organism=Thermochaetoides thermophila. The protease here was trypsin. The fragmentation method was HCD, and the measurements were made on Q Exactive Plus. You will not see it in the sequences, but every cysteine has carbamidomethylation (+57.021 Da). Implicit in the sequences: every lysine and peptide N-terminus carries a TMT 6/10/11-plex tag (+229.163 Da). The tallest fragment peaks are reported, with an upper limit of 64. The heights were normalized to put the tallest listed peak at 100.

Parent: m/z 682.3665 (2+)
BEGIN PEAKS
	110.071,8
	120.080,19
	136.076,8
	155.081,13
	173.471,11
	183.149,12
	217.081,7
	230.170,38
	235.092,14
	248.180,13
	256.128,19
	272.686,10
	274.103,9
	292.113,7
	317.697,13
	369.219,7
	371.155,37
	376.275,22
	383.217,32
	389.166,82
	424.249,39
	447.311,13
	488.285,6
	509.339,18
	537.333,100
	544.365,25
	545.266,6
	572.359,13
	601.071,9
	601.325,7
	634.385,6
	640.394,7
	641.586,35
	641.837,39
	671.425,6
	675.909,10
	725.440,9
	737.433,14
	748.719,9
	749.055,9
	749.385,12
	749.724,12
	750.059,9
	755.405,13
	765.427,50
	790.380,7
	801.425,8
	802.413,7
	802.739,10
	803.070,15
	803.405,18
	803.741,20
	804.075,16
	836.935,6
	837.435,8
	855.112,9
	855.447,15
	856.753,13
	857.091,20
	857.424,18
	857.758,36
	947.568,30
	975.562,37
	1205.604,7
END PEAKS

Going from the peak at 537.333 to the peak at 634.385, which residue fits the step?
That is a gap of 97.052, so it matches proline (P) (residue mass 97.053).

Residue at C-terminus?
Aspartate (D)

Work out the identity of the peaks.
b3 at 537.333, y4 at 389.166, b5 at 765.427, b2 at 424.249, intact tag at 230.170, b7 at 975.562, y4-H2O at 371.155, b5^2 at 383.217, a7 at 947.568, int. PGT at 256.128, a3 at 509.339, y2 at 235.092, a5 at 737.433, y3-H2O at 274.103, imm. H at 110.071, y2-H2O at 217.081, y3 at 292.113, b4 at 634.385, b7^2 at 488.285

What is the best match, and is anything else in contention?
GHIPMPLPGTD
Confidence: 99%

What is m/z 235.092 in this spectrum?
That's y2 at m/z 235.092, in other words the last 2 residues (TD), charge 1+.